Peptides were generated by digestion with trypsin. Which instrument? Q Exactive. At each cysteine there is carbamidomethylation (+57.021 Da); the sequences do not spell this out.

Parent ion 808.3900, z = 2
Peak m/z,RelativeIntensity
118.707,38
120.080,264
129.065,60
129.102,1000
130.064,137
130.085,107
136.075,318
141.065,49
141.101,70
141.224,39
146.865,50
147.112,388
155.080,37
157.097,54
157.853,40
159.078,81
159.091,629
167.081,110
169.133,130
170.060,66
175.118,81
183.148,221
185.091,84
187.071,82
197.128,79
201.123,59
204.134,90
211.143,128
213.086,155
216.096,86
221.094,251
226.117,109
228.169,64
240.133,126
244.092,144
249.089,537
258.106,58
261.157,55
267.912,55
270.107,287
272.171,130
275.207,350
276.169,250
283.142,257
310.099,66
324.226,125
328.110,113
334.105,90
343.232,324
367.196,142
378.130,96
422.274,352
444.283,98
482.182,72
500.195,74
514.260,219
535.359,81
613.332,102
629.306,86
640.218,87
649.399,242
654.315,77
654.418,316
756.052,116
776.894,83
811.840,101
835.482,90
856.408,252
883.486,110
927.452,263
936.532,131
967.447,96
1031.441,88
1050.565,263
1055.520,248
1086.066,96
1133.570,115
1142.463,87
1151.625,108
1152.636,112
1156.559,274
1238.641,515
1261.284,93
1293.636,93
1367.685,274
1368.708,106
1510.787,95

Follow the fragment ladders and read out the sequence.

The precursor ion at m/z 808.3900 carries charge 2+, so its neutral mass is 1614.765 Da.

y ions: C-terminus first, starting mass water plus a proton (19.018):
y1 147.112: +128.094 = K
y2 275.207: +128.095 = K
y3 422.274: +147.067 = F
y4 535.359: +113.085 = L/I
y5 649.399: +114.040 = N
y6 835.482: +186.083 = W
y7 936.532: +101.050 = T
y8 1050.565: +114.033 = N
y9 1151.625: +101.060 = T
y10 1238.641: +87.016 = S
y11 1367.685: +129.044 = E
Remaining mass between the last y ion and MH+: 248.09 = a gap that may be M(+15.99) + T (this step gives no order)

For the b series, read from the N-terminus and start from a proton (1.007):
b2 249.089: +248.082 = a gap that may be M(+15.99) + T (this step gives no order)
b3 378.130: +129.041 = E

Partial sequence: {248.082}ESTNTWNLFKK. Any L could be I.

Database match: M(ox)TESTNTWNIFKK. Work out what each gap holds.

248.082: M(ox)T, 248.083 by calculation
Total: 1614.771 Da calculated, 1614.765 Da from the precursor.

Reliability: 0.99
Assigned peaks:
mz,ion
147.112,y1 +K
275.207,y2 +K
422.274,y3 +F
535.359,y4 +I
649.399,y5 +N
835.482,y6 +W
936.532,y7 +T
1050.565,y8 +N
1151.625,y9 +T
1238.641,y10 +S
1367.685,y11 +E
249.089,b2 +M(ox)T
378.130,b3 +E
129.102,y1-H2O
130.085,y1-NH3
185.091,b2-CH4SO
221.094,a2
120.080,F immonium
159.091,W immonium
1152.636,y9 M+1